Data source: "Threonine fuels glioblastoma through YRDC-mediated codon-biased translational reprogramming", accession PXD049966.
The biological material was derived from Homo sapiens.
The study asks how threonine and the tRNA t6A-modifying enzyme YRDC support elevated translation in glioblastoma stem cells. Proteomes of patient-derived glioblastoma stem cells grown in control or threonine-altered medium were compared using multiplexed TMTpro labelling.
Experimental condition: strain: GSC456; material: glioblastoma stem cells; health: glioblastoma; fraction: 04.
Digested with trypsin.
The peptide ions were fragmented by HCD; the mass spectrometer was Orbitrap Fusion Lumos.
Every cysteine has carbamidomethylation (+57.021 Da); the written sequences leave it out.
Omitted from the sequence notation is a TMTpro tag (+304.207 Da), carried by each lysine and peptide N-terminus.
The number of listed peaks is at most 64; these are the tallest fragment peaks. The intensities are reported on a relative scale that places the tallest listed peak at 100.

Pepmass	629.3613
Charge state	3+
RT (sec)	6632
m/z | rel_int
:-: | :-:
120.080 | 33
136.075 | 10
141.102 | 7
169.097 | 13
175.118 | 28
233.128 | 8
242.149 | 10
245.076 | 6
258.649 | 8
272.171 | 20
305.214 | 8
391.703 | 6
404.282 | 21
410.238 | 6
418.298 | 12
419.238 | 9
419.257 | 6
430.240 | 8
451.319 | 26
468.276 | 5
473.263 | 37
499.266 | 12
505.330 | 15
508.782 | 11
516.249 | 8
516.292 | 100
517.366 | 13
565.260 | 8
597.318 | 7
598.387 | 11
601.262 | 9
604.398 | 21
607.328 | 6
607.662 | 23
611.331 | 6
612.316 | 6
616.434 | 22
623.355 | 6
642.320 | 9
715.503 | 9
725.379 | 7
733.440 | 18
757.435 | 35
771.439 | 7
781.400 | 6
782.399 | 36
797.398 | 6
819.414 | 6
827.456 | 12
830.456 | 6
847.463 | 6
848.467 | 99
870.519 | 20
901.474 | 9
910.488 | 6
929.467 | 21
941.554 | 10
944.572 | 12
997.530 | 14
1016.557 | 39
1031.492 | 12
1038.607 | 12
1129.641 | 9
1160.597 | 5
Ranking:
* VTVEDPALQIPPFR (very strong)
Elemental formula: C81[13C]7H141N19[15N]2O24
Monoisotopic mass: 1885.0634 Da
Precursor mass error: -0.7 ppm
Matched intensity: 55%
Cleavages seen: 11 of 13
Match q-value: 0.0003
Organism: Homo sapiens
What each peak is: [(120.080, "imm. F"), (141.102, "PA-CO internal"), (169.097, "PA internal"), (175.118, "y1"), (242.149, "LQ internal"), (245.076, "ED internal"), (258.649, "y4++"), (305.214, "cleaved tag"), (404.282, "b1"), (410.238, "PALQ internal"), (419.238, "y3"), (499.266, "y4-NH3"), (505.330, "b2"), (516.292, "y4"), (604.398, "b3"), (623.355, "parent-H2O+++"), (733.440, "b4"), (757.435, "y6"), (830.456, "b5-H2O"), (848.467, "b5"), (870.519, "y7"), (941.554, "y8"), (1016.557, "b7"), (1038.607, "y9"), (1129.641, "b8")]